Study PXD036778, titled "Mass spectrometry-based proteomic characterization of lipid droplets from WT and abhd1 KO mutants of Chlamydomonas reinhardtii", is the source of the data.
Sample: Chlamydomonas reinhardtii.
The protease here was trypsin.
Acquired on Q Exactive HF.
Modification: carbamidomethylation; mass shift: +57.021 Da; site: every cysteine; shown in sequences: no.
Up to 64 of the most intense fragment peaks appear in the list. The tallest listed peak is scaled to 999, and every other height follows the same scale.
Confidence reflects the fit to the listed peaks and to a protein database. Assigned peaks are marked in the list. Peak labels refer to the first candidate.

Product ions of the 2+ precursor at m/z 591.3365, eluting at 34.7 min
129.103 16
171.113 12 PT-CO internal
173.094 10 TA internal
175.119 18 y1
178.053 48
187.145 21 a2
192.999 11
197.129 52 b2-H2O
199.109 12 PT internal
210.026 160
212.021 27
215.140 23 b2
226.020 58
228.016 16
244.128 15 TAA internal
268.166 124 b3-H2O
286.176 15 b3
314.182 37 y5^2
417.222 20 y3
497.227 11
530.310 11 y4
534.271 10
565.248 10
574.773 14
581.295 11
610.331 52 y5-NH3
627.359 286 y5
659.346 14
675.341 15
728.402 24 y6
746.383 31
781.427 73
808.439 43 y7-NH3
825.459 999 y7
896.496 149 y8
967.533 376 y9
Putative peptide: ITAAPTPINQR
Chance of being right: 99%
Modifications: none
Precursor mass error: +1.7 ppm
Share of listed intensity explained: 81%
Bond coverage: 8 of 10
Protein match: AB hydrolase-1 domain-containing protein (CHLRE_12g489200v5, A0A2K3D289)
Position in protein: 45-55